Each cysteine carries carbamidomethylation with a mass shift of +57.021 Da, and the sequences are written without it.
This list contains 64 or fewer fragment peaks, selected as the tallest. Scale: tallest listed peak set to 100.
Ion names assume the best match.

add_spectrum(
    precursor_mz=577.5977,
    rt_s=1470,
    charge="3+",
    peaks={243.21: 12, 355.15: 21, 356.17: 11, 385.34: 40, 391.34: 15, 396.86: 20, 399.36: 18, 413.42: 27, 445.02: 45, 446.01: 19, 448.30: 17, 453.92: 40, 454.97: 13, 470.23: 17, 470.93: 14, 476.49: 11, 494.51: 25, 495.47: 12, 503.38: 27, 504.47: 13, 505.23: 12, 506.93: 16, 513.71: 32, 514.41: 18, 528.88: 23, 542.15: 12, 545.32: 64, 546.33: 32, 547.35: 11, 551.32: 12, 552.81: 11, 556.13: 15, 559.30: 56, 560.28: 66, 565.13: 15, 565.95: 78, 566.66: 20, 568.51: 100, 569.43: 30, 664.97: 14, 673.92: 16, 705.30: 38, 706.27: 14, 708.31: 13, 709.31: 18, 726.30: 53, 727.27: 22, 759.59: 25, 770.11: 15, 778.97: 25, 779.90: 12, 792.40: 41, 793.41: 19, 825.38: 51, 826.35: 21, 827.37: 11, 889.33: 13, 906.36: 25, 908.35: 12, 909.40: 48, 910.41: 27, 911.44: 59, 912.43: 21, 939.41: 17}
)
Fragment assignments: 385.34 y3 +PLR; 545.32 y4 +C; 705.30 y5 +C; 792.40 y6 +S; 396.86 y6++; 906.36 y7 +N; 453.92 y7++; 503.38 y8++ +V; 552.81 y9++ +V; 556.13 b5; 726.30 b7 +AV; 825.38 b8 +V; 413.42 b8++; 939.41 b9 +N; 470.23 b9++; 513.71 b10++ +S; 673.92 b12++ +CC; 778.97 b14++ +PL; 708.31 b7-H2O; 706.27 y5 M+1; 727.27 b7 M+1; 793.41 y6 M+1; 826.35 b8 M+1
Interpretation: MGEHTAVVNSCCPLR
Posterior probability: 99%
Alternatives: -
Modified residues: only the fixed ones
Formula: C69H115N23O23S3
Theoretical neutral mass: 1729.7698 Da
Precursor error: +0.8 ppm
Matched intensity: 39%
From protein: Uncharacterized protein (CHLRE_06g255400v5, A0A2K3DMA3)
Protein positions: 146-160
Species: Chlamydomonas reinhardtii

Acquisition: Organism(s): Chlamydomonas reinhardtii. Sample conditions: run type: fraction series; material: whole cells; fraction: 50. Peptides were produced with trypsin as the protease. The peptide ions were fragmented by CID. Low-resolution MS/MS; allow 0.5 m/z on fragment masses.